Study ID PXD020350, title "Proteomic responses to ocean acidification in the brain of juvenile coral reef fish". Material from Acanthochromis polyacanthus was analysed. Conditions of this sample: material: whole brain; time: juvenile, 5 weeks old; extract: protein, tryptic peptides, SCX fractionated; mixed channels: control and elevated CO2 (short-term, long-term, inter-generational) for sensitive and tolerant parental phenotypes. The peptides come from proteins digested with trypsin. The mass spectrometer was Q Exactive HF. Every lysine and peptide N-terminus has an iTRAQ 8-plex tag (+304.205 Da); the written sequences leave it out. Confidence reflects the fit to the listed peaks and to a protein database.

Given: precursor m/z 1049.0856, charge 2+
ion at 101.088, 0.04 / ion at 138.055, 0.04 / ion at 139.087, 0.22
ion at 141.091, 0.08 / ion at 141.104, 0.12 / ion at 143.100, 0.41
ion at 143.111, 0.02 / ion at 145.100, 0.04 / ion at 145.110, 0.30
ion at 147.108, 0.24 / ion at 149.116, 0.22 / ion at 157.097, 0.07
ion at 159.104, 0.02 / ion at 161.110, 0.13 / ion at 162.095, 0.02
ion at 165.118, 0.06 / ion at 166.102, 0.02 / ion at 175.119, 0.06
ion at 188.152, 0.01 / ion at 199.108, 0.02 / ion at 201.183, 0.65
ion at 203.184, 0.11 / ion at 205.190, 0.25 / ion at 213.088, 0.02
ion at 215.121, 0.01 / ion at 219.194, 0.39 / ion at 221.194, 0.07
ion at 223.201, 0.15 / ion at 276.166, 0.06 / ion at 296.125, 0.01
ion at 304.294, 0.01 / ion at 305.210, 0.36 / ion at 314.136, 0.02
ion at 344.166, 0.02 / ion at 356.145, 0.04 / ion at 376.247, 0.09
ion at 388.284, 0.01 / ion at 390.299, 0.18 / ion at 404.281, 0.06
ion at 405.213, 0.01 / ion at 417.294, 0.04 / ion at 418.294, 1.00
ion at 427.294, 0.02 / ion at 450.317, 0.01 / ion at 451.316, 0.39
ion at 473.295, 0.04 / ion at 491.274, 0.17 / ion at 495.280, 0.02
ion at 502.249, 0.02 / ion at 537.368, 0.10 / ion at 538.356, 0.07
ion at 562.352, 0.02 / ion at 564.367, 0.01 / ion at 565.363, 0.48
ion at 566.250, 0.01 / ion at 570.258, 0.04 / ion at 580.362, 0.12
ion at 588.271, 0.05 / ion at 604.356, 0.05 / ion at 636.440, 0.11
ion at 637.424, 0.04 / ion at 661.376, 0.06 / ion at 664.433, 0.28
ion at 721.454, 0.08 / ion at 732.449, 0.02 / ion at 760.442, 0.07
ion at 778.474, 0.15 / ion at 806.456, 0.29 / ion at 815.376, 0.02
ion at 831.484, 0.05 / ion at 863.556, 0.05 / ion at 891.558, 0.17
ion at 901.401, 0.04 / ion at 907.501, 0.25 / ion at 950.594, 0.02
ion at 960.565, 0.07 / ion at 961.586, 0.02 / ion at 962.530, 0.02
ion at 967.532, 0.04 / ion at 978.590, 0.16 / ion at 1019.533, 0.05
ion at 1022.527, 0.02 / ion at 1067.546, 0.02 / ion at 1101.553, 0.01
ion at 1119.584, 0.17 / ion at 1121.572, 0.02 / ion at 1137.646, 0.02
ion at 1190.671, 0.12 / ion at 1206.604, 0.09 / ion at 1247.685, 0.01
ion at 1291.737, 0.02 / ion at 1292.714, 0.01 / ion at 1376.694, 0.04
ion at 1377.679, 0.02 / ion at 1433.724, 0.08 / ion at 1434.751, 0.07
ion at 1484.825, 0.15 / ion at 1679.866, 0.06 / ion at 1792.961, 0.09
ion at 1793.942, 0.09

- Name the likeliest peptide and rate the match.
  - IFVGGLSPDTPEEK: high, 99%

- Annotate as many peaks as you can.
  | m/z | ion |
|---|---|
| 157.10 | int. VG |
| 199.11 | int. TP |
| 213.09 | int. PD |
| 296.13 | int. PDT-18 |
| 305.21 | whole tag |
| 314.14 | int. PDT |
| 356.15 | int. PEE |
| 390.30 | a1 |
| 418.29 | b1 |
| 451.32 | y1 |
| 537.37 | a2 |
| 562.35 | y2-18 |
| 565.36 | b2 |
| 580.36 | y2 |
| 636.44 | a3 |
| 664.43 | b3 |
| 721.45 | b4 |
| 778.47 | b5 |
| 806.46 | y4 |
| 891.56 | b6 |
| 907.50 | y5 |
| 950.59 | a7 |
| 960.57 | b7-18 |
| 978.59 | b7 |
| 1022.53 | y6 |
| 1101.55 | y7-18 |
| 1119.58 | y7 |
| 1190.67 | b9 |
| 1206.60 | y8 |
| 1433.72 | y11 |
| 1679.87 | y13 |
Likely co-fragmented peptide: ADIGVAMGIAGSDVSK (2+), giving b2 491.27, b3 604.36, b4 661.38, b6 831.48, b7 962.53, y7 967.53, y9 1137.65